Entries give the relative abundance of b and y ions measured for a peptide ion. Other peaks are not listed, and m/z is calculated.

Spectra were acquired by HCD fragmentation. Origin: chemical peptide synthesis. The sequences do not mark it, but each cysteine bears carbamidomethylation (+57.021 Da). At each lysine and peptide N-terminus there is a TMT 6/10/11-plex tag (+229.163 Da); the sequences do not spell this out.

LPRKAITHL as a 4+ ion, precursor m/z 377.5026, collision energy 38
132.102 52 = y1
269.161 27 = y2
298.708 18 = b3++
318.560 18 = b4+++
342.239 61 = b5+++
343.254 100 = b1
370.208 9 = y3
379.934 33 = b6+++
388.919 2 = y8+++
413.616 50 = b7+++
456.297 3 = y6++
459.303 6 = b8+++
477.337 11 = b4++
512.855 15 = b5++
554.330 2 = y5
569.397 10 = b6++
582.874 2 = y8++
596.408 15 = b3
619.921 11 = b7++

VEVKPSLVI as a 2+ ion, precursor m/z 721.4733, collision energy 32
231.170 4 = y2
329.239 25 = b1
457.807 44 = b4++
458.281 22 = b2
506.334 2 = b5++
528.339 11 = y5
549.850 32 = b6++
557.350 12 = b3
606.392 97 = b7++
655.926 100 = b8++
885.597 11 = y6
914.608 9 = b4
984.665 8 = y7
1113.708 12 = y8

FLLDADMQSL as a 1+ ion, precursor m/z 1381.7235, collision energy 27
377.239 17 = b1
490.323 25 = b2
603.407 33 = b3
718.434 91 = b4
789.471 28 = b5
904.498 100 = b6
1005.492 3 = y9
1035.538 42 = b7
1163.597 61 = b8
1250.629 29 = b9

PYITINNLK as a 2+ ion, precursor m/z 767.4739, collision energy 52
327.223 14 = b1
376.276 40 = y1
489.360 8 = y2
490.286 100 = b2
603.370 31 = b3
604.366 6 = y8++
704.418 18 = b4
717.446 3 = y4
817.502 2 = b5
931.545 2 = b6

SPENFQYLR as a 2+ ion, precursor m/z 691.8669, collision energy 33
175.119 65 = y1
288.203 8 = y2
317.202 100 = b1
451.266 6 = y3
533.769 7 = y8++
543.298 18 = b3
579.325 4 = y4
657.341 33 = b4
726.393 6 = y5
804.409 16 = b5
840.436 17 = y6
932.468 26 = b6
969.479 3 = y7
1066.532 54 = y8
1095.531 14 = b7
1208.615 9 = b8

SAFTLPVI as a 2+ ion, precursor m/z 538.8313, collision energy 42
132.102 9 = y1
231.170 9 = y2
317.202 9 = b1
328.223 11 = y3
388.239 24 = b2
535.308 50 = b3
636.355 100 = b4
749.440 48 = b5

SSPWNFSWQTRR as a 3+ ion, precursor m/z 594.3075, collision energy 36
166.114 4 = y2++
175.119 87 = y1
216.638 3 = y3++
280.667 4 = y4++
317.202 16 = b1
373.706 4 = y5++
404.234 100 = b2
417.222 13 = y6++
432.268 9 = y3
490.757 11 = y7++
501.287 11 = b3
547.778 4 = y8++
560.326 10 = y4
687.366 57 = b4
689.344 34 = y10++
732.860 20 = y11++
746.406 14 = y5
801.409 82 = b5
803.902 40 = b11++
948.478 14 = b6
980.506 5 = y7
1035.510 22 = b7
1094.549 5 = y8
1221.589 5 = b8